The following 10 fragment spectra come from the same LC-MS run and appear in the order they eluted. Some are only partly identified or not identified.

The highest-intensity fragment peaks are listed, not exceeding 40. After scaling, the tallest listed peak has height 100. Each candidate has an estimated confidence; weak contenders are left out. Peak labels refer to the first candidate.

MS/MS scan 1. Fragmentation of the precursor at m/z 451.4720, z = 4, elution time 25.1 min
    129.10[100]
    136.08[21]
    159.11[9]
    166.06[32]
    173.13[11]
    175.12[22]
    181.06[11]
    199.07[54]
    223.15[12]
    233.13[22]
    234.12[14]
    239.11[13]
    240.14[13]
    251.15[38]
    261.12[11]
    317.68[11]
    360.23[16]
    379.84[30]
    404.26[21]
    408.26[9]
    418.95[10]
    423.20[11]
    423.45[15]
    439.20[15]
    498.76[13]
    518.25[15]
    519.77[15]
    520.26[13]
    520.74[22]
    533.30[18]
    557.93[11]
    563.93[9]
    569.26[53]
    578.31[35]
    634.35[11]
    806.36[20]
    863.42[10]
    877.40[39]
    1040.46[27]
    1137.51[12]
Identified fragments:
| m/z | ion |
|---|---|
| 877.40 | y7 |
| 439.20 | y7^2 |
| 1040.46 | y8 |
| 520.74 | y8^2 |
| 1137.51 | y9 |
| 569.26 | y9^2 |
| 379.84 | y9^3 |
| 518.25 | y13^3 |
| 563.93 | y14^3 |
| 423.20 | y14^4 |
| 251.15 | b2 |
| 129.10 | y1-H2O |
| 223.15 | a2 |
| 136.08 | imm. Y |
| 423.45 | y14^4 M+1 |
Assignment: IHTGEKPYE(-18.01)CKECRK, unlikely, 20%; else IHTGEKPYECKE(-18.01)CRK, unlikely, 15%; else something else, likely, 65%

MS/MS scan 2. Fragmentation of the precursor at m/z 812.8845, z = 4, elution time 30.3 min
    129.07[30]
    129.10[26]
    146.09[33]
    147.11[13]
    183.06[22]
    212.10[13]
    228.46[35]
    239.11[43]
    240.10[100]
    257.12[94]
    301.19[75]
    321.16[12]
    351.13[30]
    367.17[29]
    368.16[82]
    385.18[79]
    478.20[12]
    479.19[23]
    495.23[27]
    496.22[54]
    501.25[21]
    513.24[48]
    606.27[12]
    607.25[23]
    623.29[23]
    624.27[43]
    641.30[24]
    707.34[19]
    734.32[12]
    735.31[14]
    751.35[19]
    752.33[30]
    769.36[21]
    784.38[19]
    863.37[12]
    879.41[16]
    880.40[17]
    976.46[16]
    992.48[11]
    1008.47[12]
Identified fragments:
| m/z | ion |
|---|---|
| 147.11 | y1 |
| 301.19 | y3 |
| 707.34 | y6 |
| 257.12 | b2 |
| 385.18 | b3 |
| 513.24 | b4 |
| 641.30 | b5 |
| 769.36 | b6 |
| 129.10 | y1-H2O |
| 501.25 | y4-H2O |
| 239.11 | b2-H2O |
| 240.10 | b2-NH3 |
| 367.17 | b3-H2O |
| 368.16 | b3-NH3 |
| 495.23 | b4-H2O |
| 496.22 | b4-NH3 |
| 623.29 | b5-H2O |
| 624.27 | b5-NH3 |
| 751.35 | b6-H2O |
| 752.33 | b6-NH3 |
| 879.41 | b7-H2O |
| 880.40 | b7-NH3 |
Assignment: QQQQQQQQQQQQQQQQQQHVTSW(+31.99)PGK, possible, 40%; else something else, possible, 60%

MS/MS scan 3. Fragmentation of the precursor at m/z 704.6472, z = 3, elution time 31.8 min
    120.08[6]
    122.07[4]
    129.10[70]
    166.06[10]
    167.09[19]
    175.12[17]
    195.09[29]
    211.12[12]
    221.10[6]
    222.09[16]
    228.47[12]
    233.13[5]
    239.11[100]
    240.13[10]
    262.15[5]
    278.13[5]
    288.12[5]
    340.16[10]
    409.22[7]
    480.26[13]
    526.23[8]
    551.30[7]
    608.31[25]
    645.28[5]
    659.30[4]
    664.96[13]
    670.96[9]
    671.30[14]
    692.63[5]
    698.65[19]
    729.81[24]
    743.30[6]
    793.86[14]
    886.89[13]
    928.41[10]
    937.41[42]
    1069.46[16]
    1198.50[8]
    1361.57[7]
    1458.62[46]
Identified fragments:
| m/z | ion |
|---|---|
| 175.12 | y1 |
| 1069.46 | y9 |
| 1198.50 | y10 |
| 1361.57 | y11 |
| 1458.62 | y12 |
| 729.81 | y12^2 |
| 793.86 | y13^2 |
| 886.89 | y15^2 |
| 937.41 | y16^2 |
| 670.96 | y17^3 |
| 239.11 | b2 |
| 340.16 | b3 |
| 526.23 | b5 |
| 928.41 | y16-H2O^2 |
| 221.10 | b2-H2O |
| 211.12 | a2 |
| 698.65 | prec-H2O^3 |
| 288.12 | internal TGE |
| 120.08 | imm. F |
| 671.30 | y17^3 M+1 |
Assignment: THTGEKPYECNECGR(+14.02)AFR, unlikely, 20%; else THTGEKPYECNE(+14.02)CGRAFR, unlikely, 15%; else something else, likely, 65%

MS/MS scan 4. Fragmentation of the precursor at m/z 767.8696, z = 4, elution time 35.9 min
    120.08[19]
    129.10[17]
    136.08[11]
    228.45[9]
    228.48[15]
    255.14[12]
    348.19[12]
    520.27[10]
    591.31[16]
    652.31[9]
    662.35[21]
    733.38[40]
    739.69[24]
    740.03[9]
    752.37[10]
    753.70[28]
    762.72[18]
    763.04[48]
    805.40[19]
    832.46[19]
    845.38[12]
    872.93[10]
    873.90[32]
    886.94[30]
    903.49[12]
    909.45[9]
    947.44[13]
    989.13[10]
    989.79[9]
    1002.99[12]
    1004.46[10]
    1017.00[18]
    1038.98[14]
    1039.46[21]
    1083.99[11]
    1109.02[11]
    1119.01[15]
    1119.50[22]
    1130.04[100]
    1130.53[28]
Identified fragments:
| m/z | ion |
|---|---|
| 348.19 | y4 |
| 520.27 | y6 |
| 591.31 | y7 |
| 662.35 | y8 |
| 733.38 | y9 |
| 832.46 | y10 |
| 903.49 | y11 |
| 652.31 | b16^2 |
| 845.38 | b22^2 |
| 873.90 | b23^2 |
| 947.44 | b24^2 |
| 1004.46 | b26^2 |
| 1119.01 | b29^2 |
| 129.10 | y1-H2O |
| 1038.98 | b27-H2O^2 |
| 1039.46 | b27-NH3^2 |
| 120.08 | imm. F |
Assignment: APQK(+14.02)HGGGGGGGSGPSAGSGGGGFGGSAAVAAATASGGK, unlikely, 30%; else something else, likely, 70%

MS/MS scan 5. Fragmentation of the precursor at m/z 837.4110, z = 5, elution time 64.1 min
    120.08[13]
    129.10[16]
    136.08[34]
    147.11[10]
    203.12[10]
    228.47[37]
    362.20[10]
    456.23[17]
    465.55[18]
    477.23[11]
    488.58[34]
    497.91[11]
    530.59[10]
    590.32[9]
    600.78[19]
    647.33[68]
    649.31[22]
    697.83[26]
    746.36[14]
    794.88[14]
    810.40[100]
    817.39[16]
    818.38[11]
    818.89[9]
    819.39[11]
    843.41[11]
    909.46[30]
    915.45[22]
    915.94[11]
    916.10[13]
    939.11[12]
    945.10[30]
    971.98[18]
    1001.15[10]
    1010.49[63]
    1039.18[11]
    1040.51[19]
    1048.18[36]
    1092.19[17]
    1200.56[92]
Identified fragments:
| m/z | ion |
|---|---|
| 147.11 | y1 |
| 362.20 | y3 |
| 477.23 | y4 |
| 590.32 | y5 |
| 647.33 | y6 |
| 810.40 | y7 |
| 909.46 | y8 |
| 1040.51 | y9 |
| 843.41 | b8 |
| 1200.56 | b11 |
| 600.78 | b11^2 |
| 649.31 | b12^2 |
| 697.83 | b13^2 |
| 465.55 | b13^3 |
| 746.36 | b14^2 |
| 497.91 | b14^3 |
| 794.88 | b15^2 |
| 916.10 | b26^3 |
| 945.10 | b27^3 |
| 1010.49 | b29^3 |
| 1048.18 | b30^3 |
| 129.10 | y1-H2O |
| 136.08 | imm. Y |
Assignment: GPSRYGPQYGHPPPPPPPPEYGPHADSPVLMVYGLDQSK picked at isotope +1, probable, 90%
Modifications: none
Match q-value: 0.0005
Order not shown by the fragments: G1-Q8, Y9-H11, P16-D26, P28-V29, Q37-S38

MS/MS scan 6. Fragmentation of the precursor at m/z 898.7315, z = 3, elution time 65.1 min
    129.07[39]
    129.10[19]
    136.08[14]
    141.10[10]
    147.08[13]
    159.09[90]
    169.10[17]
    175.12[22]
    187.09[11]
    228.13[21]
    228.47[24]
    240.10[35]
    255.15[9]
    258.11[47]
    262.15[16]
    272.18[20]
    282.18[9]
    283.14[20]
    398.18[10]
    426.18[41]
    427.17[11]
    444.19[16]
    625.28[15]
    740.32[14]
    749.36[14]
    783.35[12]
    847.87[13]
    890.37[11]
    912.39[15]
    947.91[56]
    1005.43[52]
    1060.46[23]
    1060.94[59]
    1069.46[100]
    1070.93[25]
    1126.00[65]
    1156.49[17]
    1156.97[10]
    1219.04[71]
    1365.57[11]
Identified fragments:
| m/z | ion |
|---|---|
| 175.12 | y1 |
| 783.35 | y15^2 |
| 847.87 | y16^2 |
| 912.39 | y17^2 |
| 947.91 | y18^2 |
| 1005.43 | y19^2 |
| 1069.46 | y20^2 |
| 1126.00 | y21^2 |
| 1219.04 | y22^2 |
| 258.11 | b2 |
| 444.19 | b3 |
| 1060.94 | y20-NH3^2 |
| 240.10 | b2-H2O |
| 426.18 | b3-H2O |
| 129.07 | internal AG |
| 159.09 | imm. W |
Assignment: EQWIQDAEECD(-18.01)RAGSVATCQAVM(+15.99)R, unlikely, 15%; else EQWIQDAEECDRAGSVAT(-18.01)CQAVM(+15.99)R, unlikely, 10%; else EQWIQDAEECDRAGS(-18.01)VATCQAVM(+15.99)R, unlikely, 10%; else something else, likely, 65%

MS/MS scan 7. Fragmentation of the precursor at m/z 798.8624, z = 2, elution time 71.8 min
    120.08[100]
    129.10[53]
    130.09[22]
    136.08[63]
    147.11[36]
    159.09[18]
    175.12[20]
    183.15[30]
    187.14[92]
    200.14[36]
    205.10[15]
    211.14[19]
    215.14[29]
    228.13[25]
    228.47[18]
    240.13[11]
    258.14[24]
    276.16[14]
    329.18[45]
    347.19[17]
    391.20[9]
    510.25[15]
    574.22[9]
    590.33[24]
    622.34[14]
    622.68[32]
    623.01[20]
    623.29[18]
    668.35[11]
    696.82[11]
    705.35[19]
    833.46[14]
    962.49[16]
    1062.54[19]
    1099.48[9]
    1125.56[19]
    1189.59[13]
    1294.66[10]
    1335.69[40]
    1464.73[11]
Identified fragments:
| m/z | ion |
|---|---|
| 147.11 | y1 |
| 276.16 | y2 |
| 347.19 | y3 |
| 510.25 | y4 |
| 623.29 | y11^2 |
| 696.82 | y12^2 |
| 205.10 | b2 |
| 129.10 | y1-H2O |
| 130.09 | y1-NH3 |
| 258.14 | y2-H2O |
| 329.18 | y3-H2O |
| 120.08 | imm. F |
| 136.08 | imm. Y |
Assignment: FGFPEGSVELYAEK with an aluminium ion in place of three protons (+23.958 Da) (unlocalised), possible, 40%; else something else, possible, 60%

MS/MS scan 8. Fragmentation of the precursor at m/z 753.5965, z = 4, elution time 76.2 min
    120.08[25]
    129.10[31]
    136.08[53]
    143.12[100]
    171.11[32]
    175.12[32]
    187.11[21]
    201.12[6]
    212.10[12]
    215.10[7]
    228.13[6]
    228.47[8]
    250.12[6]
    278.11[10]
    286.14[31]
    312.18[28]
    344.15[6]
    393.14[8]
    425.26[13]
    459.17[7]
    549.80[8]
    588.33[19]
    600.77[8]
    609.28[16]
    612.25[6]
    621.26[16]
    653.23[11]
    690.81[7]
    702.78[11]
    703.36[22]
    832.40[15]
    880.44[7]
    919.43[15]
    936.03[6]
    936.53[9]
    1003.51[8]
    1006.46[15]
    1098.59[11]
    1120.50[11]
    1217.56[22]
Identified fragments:
| m/z | ion |
|---|---|
| 175.12 | y1 |
| 312.18 | y2 |
| 425.26 | y3 |
| 588.33 | y4 |
| 703.36 | y5 |
| 832.40 | y6 |
| 919.43 | y7 |
| 1006.46 | y8 |
| 1120.50 | y9 |
| 1217.56 | y10 |
| 609.28 | y10^2 |
| 690.81 | y11^2 |
| 171.11 | b2 |
| 286.14 | b3 |
| 653.23 | b6 |
| 600.77 | y10-NH3^2 |
| 143.12 | a2 |
| 187.11 | internal DV-CO |
| 212.10 | internal PN |
| 215.10 | internal DV |
| 228.13 | internal IN |
| 250.12 | internal NY-CO |
| 278.11 | internal NY |
| 393.14 | internal NYD |
| 120.08 | imm. F |
| 136.08 | imm. Y |
Assignment: GLDVEDVKFVINYDYPNSSEDYIHR plus an aluminium ion in place of three protons (+23.958 Da), site not determined, probable, 90%

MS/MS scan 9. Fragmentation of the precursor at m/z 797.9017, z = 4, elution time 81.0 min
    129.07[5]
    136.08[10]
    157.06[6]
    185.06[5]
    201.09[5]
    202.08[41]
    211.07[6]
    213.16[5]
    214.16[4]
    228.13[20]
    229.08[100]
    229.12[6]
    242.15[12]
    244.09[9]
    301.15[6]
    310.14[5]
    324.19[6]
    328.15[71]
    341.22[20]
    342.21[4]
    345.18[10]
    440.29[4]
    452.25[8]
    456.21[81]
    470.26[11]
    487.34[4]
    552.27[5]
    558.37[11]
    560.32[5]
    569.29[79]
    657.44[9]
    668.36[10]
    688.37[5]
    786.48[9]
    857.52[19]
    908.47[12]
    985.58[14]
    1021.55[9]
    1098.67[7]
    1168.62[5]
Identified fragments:
| m/z | ion |
|---|---|
| 857.52 | y7 |
| 985.58 | y8 |
| 1098.67 | y9 |
| 244.09 | b2 |
| 342.21 | y3-NH3 |
| 136.08 | imm. Y |
Assignment: ENAAYFQFFSDVREAEGQLQKLQEALR picked at isotope +1, possible, 60%; else something else, possible, 40%

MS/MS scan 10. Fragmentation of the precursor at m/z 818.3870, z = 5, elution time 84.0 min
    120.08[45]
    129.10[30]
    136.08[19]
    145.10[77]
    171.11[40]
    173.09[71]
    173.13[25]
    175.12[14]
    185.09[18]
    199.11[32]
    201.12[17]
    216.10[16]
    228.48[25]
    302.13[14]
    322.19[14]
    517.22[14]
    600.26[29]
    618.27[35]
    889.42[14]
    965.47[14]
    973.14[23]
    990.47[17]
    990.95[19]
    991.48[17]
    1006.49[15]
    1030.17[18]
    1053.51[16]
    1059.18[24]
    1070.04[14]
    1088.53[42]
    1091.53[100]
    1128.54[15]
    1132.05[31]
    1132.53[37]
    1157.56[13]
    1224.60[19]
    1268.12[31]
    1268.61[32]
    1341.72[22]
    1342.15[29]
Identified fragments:
| m/z | ion |
|---|---|
| 175.12 | y1 |
| 322.19 | y2 |
| 1053.51 | y9 |
| 889.42 | y15^2 |
| 990.47 | y17^2 |
| 1088.53 | y19^2 |
| 1132.05 | y20^2 |
| 1224.60 | y22^2 |
| 1268.12 | y23^2 |
| 1006.49 | y27^3 |
| 1030.17 | y28^3 |
| 1059.18 | y29^3 |
| 1091.53 | y30^3 |
| 1157.56 | y32^3 |
| 173.09 | b2 |
| 302.13 | b3 |
| 517.22 | b5 |
| 618.27 | b6 |
| 600.26 | b6-H2O |
| 145.10 | a2 |
| 171.11 | internal LG |
| 173.13 | internal VT-CO |
| 185.09 | internal PS |
| 199.11 | internal TP |
| 201.12 | internal VT |
| 216.10 | internal SQ |
| 120.08 | imm. F |
Assignment: TAESQTPTPSATSFFSGKSPVTTLLE(-18.01)CM(+15.99)HKLGNSCEFR, unlikely, 15%; else TAESQTPTPSATSFFSGKSPVTTLLECM(+15.99)HKLGNS(-18.01)CEFR, unlikely, 5%; else TAESQTPTPSATSFFSGKSPVTTLLECM(+15.99)HKLGNSCE(-18.01)FR, unlikely, 5%; else something else, likely, 75%

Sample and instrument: The sample was taken from Homo sapiens. Digested with trypsin. Fragmentation by HCD; spectra measured on Orbitrap Exploris 480.